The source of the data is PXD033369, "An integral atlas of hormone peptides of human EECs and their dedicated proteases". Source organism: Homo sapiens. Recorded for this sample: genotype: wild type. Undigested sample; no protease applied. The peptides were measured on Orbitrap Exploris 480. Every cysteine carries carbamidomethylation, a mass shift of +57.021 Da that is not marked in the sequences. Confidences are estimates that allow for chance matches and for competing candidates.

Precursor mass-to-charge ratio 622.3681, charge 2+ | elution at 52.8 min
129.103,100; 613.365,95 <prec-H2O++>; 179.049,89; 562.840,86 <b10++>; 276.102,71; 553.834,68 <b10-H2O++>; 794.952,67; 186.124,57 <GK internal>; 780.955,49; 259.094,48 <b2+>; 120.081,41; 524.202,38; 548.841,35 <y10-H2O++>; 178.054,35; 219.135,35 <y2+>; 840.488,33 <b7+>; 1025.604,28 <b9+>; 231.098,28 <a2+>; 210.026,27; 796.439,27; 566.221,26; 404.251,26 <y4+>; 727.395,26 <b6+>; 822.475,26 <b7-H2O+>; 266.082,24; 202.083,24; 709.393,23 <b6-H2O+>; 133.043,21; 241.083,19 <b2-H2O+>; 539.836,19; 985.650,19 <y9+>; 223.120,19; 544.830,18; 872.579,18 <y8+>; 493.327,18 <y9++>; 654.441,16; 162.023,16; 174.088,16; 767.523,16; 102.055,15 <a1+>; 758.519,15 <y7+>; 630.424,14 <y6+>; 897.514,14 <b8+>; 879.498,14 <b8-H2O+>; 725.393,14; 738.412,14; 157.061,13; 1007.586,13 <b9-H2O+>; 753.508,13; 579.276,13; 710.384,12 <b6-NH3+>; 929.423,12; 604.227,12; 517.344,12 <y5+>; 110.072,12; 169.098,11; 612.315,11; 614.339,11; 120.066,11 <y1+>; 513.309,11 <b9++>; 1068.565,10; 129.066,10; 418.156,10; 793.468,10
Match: EELNKLLGKVT
Estimated confidence: very strong
Monoisotopic mass: 1242.7184 Da
Backbone bonds with an ion: 9 of 10
Precursor neutral mass: 1242.722 Da